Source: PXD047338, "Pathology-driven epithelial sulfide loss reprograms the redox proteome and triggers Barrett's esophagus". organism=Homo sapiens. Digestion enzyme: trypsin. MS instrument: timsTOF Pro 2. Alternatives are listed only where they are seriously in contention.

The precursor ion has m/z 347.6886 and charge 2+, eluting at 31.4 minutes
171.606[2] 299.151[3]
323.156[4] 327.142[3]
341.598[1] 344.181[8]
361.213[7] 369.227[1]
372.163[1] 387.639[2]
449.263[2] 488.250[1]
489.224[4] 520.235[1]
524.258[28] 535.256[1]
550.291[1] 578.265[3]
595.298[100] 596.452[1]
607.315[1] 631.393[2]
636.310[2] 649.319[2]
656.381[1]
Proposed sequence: VPAPPDV
Match confidence: 30%
Observed mass: 693.363 Da
Assigned peaks: [(595.30, "y6+")]